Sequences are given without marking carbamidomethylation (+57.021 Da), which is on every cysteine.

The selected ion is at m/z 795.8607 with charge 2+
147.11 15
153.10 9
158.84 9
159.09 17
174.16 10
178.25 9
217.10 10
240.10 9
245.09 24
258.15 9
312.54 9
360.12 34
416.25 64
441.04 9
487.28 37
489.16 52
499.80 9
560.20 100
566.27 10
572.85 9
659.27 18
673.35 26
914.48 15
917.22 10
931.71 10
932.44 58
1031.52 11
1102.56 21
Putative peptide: (+26.02)-M(+15.99)ADEAVCVGEAPTAK
Probability: 90%
Calculated mass: 1589.7065 Da; Mass error: +0.2 ppm; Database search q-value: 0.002; Organism: Caenorhabditis elegans; Stretches of unproven order: M1-A2, C7-V8, G9-E10, P12-A14
Annotation: y1 = 147.11, a2 = 217.10, b2 = 245.09, b3 = 360.12, y4 = 416.25, y5 = 487.28, b4 = 489.16, b5 = 560.20, b6 = 659.27, y7 = 673.35, y9 = 932.44, y10 = 1031.52, y11 = 1102.56

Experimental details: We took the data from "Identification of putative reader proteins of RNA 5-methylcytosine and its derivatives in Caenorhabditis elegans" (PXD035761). Organism(s): Caenorhabditis elegans. Conditions of this sample: material: whole worm lysate, RNA bait pulldown; time: gravid adult; medium: NGM plates with E. coli HB101. Proteins were digested with trypsin. The measurements were made on Q Exactive. Fragments with a clear isotope pattern were recalculated as singly charged ions.